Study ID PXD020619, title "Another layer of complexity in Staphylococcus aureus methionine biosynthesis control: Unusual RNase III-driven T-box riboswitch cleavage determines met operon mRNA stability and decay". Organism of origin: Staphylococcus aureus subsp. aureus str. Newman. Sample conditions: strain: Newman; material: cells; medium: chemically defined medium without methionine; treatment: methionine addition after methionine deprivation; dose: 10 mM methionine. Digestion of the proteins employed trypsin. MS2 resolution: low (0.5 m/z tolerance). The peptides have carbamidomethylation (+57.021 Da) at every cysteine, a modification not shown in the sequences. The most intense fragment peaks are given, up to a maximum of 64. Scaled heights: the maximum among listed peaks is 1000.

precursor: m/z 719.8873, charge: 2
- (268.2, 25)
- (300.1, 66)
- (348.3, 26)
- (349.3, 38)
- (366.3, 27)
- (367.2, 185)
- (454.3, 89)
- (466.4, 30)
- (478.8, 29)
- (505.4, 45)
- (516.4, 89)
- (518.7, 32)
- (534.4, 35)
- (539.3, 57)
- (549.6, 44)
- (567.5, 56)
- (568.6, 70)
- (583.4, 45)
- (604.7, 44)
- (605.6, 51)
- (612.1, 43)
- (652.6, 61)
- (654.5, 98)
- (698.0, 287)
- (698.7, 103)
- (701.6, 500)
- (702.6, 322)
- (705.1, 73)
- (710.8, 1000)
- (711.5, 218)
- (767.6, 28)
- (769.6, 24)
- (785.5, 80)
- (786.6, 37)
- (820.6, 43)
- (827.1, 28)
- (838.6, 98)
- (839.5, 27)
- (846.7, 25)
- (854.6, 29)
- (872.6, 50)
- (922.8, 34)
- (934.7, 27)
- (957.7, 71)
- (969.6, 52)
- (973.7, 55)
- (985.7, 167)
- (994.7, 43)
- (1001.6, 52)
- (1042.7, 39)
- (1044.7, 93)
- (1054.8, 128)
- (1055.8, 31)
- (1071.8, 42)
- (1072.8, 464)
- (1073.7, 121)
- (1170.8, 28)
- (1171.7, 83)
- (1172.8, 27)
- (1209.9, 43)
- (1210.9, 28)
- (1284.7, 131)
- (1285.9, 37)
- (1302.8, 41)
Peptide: TR[Label:13C(6)15N(4)]VVTSPSFSPDK[Label:13C(6)15N(2)] (almost certain)
Modifications: a heavy SILAC label on R2 and a heavy SILAC label on K13
Formula: C50[13C]12H101N11[15N]6O21
Monoisotopic mass: 1437.7583 Da
Bonds covered: 8 of 12
From protein: Fructose-bisphosphate aldolase class 1 (fda, A6QK93)
Position in protein: 55-67
Neutral mass: 1437.760 Da
Assignments: {"454.3": "y4", "785.5": "y7 +PSF", "872.6": "y8 +S", "973.7": "y9 +T", "1072.8": "y10 +V", "1171.7": "y11 +V", "268.2": "b2 +TR[Label:13C(6)15N(4)]", "466.4": "b4 +VV", "567.5": "b5 +T", "654.5": "b6 +S", "838.6": "b8 +PS", "985.7": "b9 +F", "1284.7": "b12 +SPD", "583.4": "y5-H2O", "767.6": "y7-H2O", "854.6": "y8-H2O", "549.6": "b5-H2O", "820.6": "b8-H2O", "1044.7": "a10", "367.2": "y3 or b3", "1054.8": "b10-H2O or y10-H2O", "710.8": "p-H2O(2+)", "786.6": "y7+i", "839.5": "b8+i", "1073.7": "y10+i", "1172.8": "y11+i", "1285.9": "b12+i"}